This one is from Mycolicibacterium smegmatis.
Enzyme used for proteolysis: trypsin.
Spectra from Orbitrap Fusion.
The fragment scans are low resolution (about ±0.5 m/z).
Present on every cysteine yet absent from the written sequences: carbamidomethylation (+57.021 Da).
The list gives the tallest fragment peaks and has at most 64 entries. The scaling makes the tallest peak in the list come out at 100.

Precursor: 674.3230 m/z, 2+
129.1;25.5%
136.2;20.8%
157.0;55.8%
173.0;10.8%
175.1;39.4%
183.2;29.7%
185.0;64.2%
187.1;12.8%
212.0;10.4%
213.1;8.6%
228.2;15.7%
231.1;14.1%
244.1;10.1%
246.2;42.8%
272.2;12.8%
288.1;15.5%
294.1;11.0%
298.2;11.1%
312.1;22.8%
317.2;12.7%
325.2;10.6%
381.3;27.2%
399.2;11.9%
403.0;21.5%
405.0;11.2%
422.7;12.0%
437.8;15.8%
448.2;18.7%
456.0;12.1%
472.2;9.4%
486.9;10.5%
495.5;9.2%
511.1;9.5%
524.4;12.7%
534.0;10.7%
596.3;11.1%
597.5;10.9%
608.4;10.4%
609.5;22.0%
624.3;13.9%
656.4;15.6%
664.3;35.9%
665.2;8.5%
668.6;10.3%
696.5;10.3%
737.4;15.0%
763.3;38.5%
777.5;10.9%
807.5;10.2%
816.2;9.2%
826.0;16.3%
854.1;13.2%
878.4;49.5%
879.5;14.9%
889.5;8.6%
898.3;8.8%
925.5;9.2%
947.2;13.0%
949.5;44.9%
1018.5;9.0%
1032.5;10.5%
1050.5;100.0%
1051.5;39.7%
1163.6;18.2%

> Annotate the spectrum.
y1 +R (175.1) | y2 +A (246.2) | y4 +SD (448.2) | y6 +SE (664.3) | y7 +V (763.3) | y8 +D (878.4) | y9 +A (949.5) | y10 +T (1050.5) | y11 +I (1163.6) | b2 +SP (185.0) | b3 +I (298.2) | b4 +T (399.2) | y2-H2O (228.2) | y10-H2O (1032.5) | b4-H2O (381.3) | a2 (157.0) | y6 13C (665.2) | y8 13C (879.5) | y10 13C (1051.5)

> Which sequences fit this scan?
SPITADVSESDAR
Posterior probability: 0.99